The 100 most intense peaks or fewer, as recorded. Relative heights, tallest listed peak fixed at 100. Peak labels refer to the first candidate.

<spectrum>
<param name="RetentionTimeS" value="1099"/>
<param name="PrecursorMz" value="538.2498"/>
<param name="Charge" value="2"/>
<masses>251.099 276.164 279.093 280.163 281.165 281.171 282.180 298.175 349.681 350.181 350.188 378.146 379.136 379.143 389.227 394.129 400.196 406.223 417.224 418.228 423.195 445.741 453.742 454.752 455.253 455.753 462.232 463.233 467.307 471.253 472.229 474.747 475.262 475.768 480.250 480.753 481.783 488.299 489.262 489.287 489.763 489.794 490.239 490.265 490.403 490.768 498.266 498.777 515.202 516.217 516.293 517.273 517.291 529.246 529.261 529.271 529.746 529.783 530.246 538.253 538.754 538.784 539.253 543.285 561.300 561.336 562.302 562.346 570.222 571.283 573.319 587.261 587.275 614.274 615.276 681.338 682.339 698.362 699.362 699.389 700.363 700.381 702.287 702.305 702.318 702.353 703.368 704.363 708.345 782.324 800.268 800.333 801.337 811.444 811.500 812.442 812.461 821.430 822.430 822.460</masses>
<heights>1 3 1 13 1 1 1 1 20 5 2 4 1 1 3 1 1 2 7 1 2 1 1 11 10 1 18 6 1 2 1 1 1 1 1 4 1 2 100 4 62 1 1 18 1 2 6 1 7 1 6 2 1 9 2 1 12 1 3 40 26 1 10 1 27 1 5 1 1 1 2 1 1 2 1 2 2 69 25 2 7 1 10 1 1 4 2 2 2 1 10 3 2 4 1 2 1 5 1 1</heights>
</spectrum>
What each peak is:
- 276.164: y2+
- 280.163: b3-H3PO4+
- 281.165: b3-H3PO4+ isotope
- 349.681: y6++
- 350.181: y6++ isotope
- 378.146: b3+
- 406.223: y7++
- 417.224: b4-H3PO4+
- 418.228: b4-H3PO4+ isotope
- 445.741: y8-H2O++
- 454.752: y8++
- 455.253: y8++ isotope
- 455.753: y8++ 2nd isotope
- 462.232: y4+
- 463.233: y4+ isotope
- 489.262: parent-H3PO4++
- 489.763: parent-H3PO4++ isotope
- 490.265: parent-H3PO4++ 2nd isotope
- 490.768: parent-H3PO4++ 3rd isotope
- 515.202: b4+
- 516.293: b5-H3PO4+
- 529.246: parent-H2O++
- 529.746: parent-NH3++
- 530.246: parent-NH3++ isotope
- 538.253: parent++
- 538.754: parent++ isotope
- 539.253: parent++ 2nd isotope
- 543.285: y5-H2O+
- 561.300: y5+
- 562.302: y5+ isotope
- 573.319: b6-H3PO4+
- 614.274: b5+
- 615.276: b5+ isotope
- 681.338: y6-NH3+
- 698.362: y6+
- 699.362: y6+ isotope
- 700.363: y6+ 2nd isotope
- 702.353: b7-H3PO4+
- 782.324: b7-H2O+
- 800.333: b7+
- 801.337: b7+ isotope
- 811.444: y7+
- 812.442: y7+ isotope
Interpretation: S[Phospho]PLHVGETR - very high
Elemental formula: C42H71N14O17P | Backbone bonds with an ion: 6 of 8 | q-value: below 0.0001 | Taxon: Homo sapiens

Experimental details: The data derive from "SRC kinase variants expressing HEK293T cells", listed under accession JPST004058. The sample is from Homo sapiens. Proteolysis was carried out with trypsin.